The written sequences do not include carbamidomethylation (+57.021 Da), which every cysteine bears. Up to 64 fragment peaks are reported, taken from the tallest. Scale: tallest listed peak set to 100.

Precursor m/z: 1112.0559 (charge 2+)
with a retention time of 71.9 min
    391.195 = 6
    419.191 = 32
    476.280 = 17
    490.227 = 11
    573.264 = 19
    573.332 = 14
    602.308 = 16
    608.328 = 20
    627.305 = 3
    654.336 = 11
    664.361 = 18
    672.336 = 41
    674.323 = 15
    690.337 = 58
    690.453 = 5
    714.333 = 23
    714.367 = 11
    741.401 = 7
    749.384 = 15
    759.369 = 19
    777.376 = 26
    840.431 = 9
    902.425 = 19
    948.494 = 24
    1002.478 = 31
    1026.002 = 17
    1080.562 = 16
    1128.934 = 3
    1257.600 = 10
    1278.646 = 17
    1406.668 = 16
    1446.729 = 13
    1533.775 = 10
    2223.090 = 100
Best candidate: TAM(+15.99)VATVSPAGSSVEETLSTLR (0.90)
Modified residues: oxidation on M3 | Calculated mass: 2222.1100 Da | Precursor mass error: -5.7 ppm | Source protein: Kinesin-like protein KIF14 (KIF14, A0AAA9SLN8) | Residues: 660-681 | Protein's organism: Bos taurus | Observed mass: 2222.097 Da | Residues the ladder does not order: T1-A2, M3-V4, T6-V7, P9-A10, S12-V14, E15-L18, S19-R22
Labelled peaks: 476.28 = y4+, 948.49 = y8+, 1278.65 = y12+, 1446.73 = y14+ +PA, 1533.78 = y15+ +S, 1026.00 = y20++, 419.19 = b4+, 490.23 = b5+ +A, 690.34 = b7+ +TV, 777.38 = b8+ +S, 1002.48 = b11+ +PAG, 602.31 = y11-H2O++, 573.26 = b6-H2O+, 672.34 = b7-H2O+, 759.37 = b8-H2O+, 1257.60 = b14-H2O+, 391.20 = a4+, 749.38 = a8+, 2223.09 = prec+

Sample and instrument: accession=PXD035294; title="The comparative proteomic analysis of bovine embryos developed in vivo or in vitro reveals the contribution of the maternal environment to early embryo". The material is from Bos taurus. The study compares the proteome of bovine embryos developed in vivo (recovered from superovulated, inseminated donors) with embryos produced in vitro, to assess the maternal contribution to early development. Pools of 4 grade-1 embryos at five stages (4-6 cell, 8-12 cell, morula, compact morula, blastocyst) were analysed by label-free quantitative nanoLC-MS/MS, with 3-4 pools per origin and stage. Proteolytic enzyme: trypsin. Measurements were performed with timsTOF as the instrument.